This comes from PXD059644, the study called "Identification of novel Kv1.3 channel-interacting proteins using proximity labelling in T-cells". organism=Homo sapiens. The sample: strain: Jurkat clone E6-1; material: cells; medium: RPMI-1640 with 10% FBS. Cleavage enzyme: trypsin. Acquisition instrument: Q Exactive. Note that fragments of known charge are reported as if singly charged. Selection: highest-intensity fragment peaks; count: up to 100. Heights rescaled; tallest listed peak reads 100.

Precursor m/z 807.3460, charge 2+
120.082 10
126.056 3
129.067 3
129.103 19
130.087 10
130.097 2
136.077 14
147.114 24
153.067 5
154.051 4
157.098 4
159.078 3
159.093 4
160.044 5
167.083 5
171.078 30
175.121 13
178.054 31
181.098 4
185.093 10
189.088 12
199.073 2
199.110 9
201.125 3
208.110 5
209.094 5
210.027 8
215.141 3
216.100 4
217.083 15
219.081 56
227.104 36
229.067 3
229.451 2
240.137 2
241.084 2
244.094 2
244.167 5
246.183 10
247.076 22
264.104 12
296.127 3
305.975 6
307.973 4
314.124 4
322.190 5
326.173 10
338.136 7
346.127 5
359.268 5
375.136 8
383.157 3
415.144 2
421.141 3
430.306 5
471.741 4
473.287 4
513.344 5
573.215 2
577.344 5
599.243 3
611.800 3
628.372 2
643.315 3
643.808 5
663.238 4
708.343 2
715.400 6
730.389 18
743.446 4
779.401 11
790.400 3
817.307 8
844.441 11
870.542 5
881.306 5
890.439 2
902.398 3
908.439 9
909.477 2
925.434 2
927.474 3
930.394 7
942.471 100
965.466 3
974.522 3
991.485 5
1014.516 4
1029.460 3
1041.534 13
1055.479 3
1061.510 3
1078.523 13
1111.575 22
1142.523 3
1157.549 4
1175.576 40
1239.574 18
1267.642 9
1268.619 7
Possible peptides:
* DMQPSM[Oxidation]ESDM[Oxidation]ALVK | confident
Modifications: oxidation on M6 and oxidation on M10 | Chemical formula: C64H108N16O26S3 | Cleavages seen: 11 of 13 | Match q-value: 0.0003 | Observed mass: 1612.677 Da
Interpreted peaks:
m/z 129.103: y1-18
m/z 130.087: y1-17
m/z 147.114: y1
m/z 219.081: a2
m/z 229.067: b2-18
m/z 246.183: y2
m/z 247.076: b2
m/z 359.268: y3
m/z 375.136: b3
m/z 421.141: int(SDM[Oxidation]A)
m/z 430.306: y4
m/z 513.344: y5-64
m/z 577.344: y5
m/z 628.372: y6-64
m/z 663.238: int(PSM[Oxidation]ESD)
m/z 715.400: y7-64
m/z 779.401: y7
m/z 890.439: y8-18
m/z 908.439: y8
m/z 991.485: y9-64
m/z 1055.479: y9
m/z 1078.523: y10-64
m/z 1142.523: y10
m/z 1175.576: y11-64
m/z 1239.574: y11